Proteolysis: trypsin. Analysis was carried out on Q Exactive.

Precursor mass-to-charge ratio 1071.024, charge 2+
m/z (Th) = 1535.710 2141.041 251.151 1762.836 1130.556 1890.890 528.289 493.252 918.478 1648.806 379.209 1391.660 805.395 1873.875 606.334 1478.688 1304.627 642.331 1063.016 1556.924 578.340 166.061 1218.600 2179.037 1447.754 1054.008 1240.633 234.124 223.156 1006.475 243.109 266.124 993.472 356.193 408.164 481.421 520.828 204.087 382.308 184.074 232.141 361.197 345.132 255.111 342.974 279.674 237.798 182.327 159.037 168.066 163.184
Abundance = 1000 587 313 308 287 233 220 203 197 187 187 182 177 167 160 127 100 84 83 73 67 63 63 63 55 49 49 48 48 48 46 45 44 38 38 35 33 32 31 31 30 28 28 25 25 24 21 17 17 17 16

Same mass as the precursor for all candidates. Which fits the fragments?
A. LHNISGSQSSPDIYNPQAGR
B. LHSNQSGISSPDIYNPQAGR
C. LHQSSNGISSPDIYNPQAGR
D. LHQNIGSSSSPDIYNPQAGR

D.

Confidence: high, 99%
Identified fragments: y2 (232.141), y5 (528.289), y6 (642.331), y7 (805.395), y8 (918.478), y10 (1130.556), y12 (1304.627), y13 (1391.660), y14 (1478.688), y15 (1535.710), y16 (1648.806), y17 (1762.836), y18 (1890.890), b2 (251.151), b3 (379.209), b4 (493.252), b5 (606.334), y18-NH3 (1873.875), b3-H2O (361.197), b10-H2O (993.472), a2 (223.156), a5 (578.340), precursor (2141.041), QN internal (243.109), HQ internal (266.124), QNI internal (356.193)